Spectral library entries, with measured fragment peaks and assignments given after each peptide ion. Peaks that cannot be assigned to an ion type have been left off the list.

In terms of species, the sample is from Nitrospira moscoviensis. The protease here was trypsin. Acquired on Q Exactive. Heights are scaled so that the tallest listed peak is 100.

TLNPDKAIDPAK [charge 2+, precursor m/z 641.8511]
129.102=23 <y1-H2O> / 130.086=18 <y1-NH3> /
141.102=6 <PA-CO internal> / 147.112=38 <y1> /
169.096=10 <PA internal> / 184.107=1 <NP-CO internal> /
185.091=2 <PD-CO internal> / 187.143=100 <a2> /
200.139=5 <y2-H2O> / 212.102=4 <NP internal> /
213.086=4 <PD internal> / 215.138=43 <b2> /
218.149=15 <y2> / 228.133=7 <LN internal> /
244.128=2 <DK internal> / 297.189=3 <y3-H2O> /
311.169=1 <b3-H2O> / 315.201=92 <y3> /
327.129=4 <NPD internal> / 329.180=7 <b3> /
341.180=13 <PDK internal> / 412.215=6 <y4-H2O> /
428.249=6 <DKAI internal> / 430.228=9 <y4> /
455.222=2 <NPDK internal> / 477.763=16 <y9^2> /
525.303=5 <y5-H2O> / 525.779=1 <y10-H2O^2> /
534.786=9 <y10^2> / 614.348=11 <y6> /
722.376=2 <b7-H2O> / 740.392=5 <b7> /
742.442=8 <y7> / 853.467=2 <b8> /
857.468=5 <y8> / 936.502=2 <y9-H2O> /
954.520=31 <y9> / 968.498=14 <b9> /
1051.538=3 <y10-NH3> / 1068.563=9 <y10>
ID confidence: 99%

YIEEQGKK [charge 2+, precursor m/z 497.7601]
84.044=5 <imm. E-H2O> / 84.081=8 <imm. K-NH3> /
86.096=39 <imm. L/I> / 101.071=8 <imm. Q> /
102.055=2 <imm. E> / 129.101=21 <y1-H2O> /
130.085=3 <y1-NH3> / 136.075=100 <imm. Y> /
147.112=7 <y1> / 158.091=1 <QG-CO internal> /
186.086=1 <QG internal> / 186.122=9 <GK internal> /
215.139=1 <IE-CO internal> / 230.112=1 <EQ-CO internal> /
241.080=3 <EE-H2O internal> / 243.132=2 <IE internal> /
249.158=64 <a2> / 258.106=2 <EQ internal> /
259.090=2 <EE internal> / 275.207=3 <y2> /
277.153=7 <b2> / 314.179=3 <QGK internal> /
332.227=7 <y3> / 350.682=2 <y6-H2O^2> /
416.229=3 <y7^2> / 442.272=2 <y4-H2O> /
443.261=3 <y4-NH3> / 460.285=4 <y4> /
571.315=3 <y5-H2O> / 589.327=7 <y5> /
700.359=8 <y6-H2O> / 718.368=31 <y6> /
831.452=7 <y7>
ID confidence: 99%

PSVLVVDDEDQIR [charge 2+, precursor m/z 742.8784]
157.097=14 <a2> / 167.081=37 <b2-H2O> /
175.118=27 <y1> / 185.091=52 <b2> /
185.164=11 <VL-CO internal> / 213.160=12 <VL internal> /
266.149=57 <b3-H2O> / 284.159=100 <b3> /
369.248=20 <a4> / 379.230=13 <b4-H2O> /
397.242=36 <b4> / 416.259=26 <y3> /
496.311=13 <b5> / 660.324=16 <y5> /
775.348=27 <y6> / 890.371=28 <y7> /
989.451=66 <y8> / 1088.516=45 <y9> /
1201.582=34 <y10>
ID confidence: 99%

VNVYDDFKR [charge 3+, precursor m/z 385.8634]
84.081=32 <imm. K-NH3> / 87.056=8 <imm. N> /
88.039=14 <imm. D> / 112.087=9 <imm. R-NH3> /
120.080=26 <imm. F> / 136.075=99 <imm. Y> /
175.118=65 <y1> / 186.123=100 <a2> /
197.091=25 <b2-NH3> / 214.118=42 <b2> /
225.644=22 <y3^2> / 251.101=5 <YD-CO internal> /
279.096=5 <YD internal> / 283.158=7 <y4^2> /
286.186=4 <y2-NH3> / 303.212=14 <y2> /
332.160=17 <y5-NH3^2> / 340.672=10 <y5^2> /
394.121=6 <YDD internal> / 422.202=19 <y6^2> /
450.280=39 <y3> / 520.247=7 <y8-NH3^2> /
565.307=36 <y4> / 662.319=7 <y5-H2O> /
663.308=6 <y5-NH3> / 680.334=69 <y5> /
826.371=5 <y6-NH3> / 843.396=68 <y6>
ID confidence: 99%

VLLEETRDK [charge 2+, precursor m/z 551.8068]
84.045=7 <imm. E-H2O> / 84.081=41 <imm. K-NH3> /
86.097=100 <imm. L/I> / 129.102=61 <y1-H2O> /
130.086=15 <y1-NH3> / 147.112=20 <y1> /
185.164=83 <a2> / 213.159=50 <b2> /
389.188=7 <y6^2> / 445.732=22 <y7^2> /
502.270=13 <y8^2> / 519.285=16 <y4> /
648.324=19 <y5> / 777.371=39 <y6> /
890.454=50 <y7>
ID confidence: 99%